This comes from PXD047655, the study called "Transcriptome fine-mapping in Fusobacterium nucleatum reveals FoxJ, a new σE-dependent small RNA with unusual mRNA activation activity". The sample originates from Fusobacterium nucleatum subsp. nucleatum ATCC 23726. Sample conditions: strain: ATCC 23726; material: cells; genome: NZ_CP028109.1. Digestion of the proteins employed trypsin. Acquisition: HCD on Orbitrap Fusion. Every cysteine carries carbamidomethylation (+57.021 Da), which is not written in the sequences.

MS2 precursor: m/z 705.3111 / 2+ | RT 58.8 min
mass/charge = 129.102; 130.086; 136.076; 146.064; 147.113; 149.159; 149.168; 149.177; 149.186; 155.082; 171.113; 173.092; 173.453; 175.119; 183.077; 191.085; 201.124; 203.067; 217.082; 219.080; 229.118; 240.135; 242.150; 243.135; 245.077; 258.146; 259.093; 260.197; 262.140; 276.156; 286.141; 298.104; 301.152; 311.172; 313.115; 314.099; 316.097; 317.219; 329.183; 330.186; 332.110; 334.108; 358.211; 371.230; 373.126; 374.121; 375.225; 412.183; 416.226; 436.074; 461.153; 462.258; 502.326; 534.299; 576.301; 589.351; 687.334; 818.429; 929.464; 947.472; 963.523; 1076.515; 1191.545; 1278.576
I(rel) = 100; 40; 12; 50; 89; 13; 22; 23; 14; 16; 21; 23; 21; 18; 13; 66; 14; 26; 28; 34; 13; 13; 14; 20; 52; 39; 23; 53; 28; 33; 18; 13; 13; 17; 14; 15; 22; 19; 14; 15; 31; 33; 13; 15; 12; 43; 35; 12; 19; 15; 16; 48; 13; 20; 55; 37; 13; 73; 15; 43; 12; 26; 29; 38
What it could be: {"MSDEELENSVEK": 0.99}
Calculated monoisotopic mass: 1408.6028 Da; Share of listed intensity explained: 64%; Backbone bonds with an ion: 10 of 11; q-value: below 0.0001; Organism: Fusobacterium nucleatum; Measured neutral mass: 1408.608 Da
Matched peaks:
129.102: y1-H2O
130.086: y1-NH3
147.113: y1
191.085: a2
201.124: int. VE-CO
203.067: int. SD
217.082: int. DE-CO
219.080: b2
229.118: int. VE
243.135: int. EL
245.077: int. DE
258.146: y2-H2O
259.093: int. EE
276.156: y2
301.152: int. NSV
314.099: int. SDE-H2O
316.097: b3-H2O
332.110: int. SDE
334.108: b3
374.121: int. DEE
375.225: y3
461.153: int. SDEE
462.258: y4
576.301: y5
687.334: y6-H2O
818.429: y7
929.464: y8-H2O
947.472: y8
1076.515: y9
1191.545: y10
1278.576: y11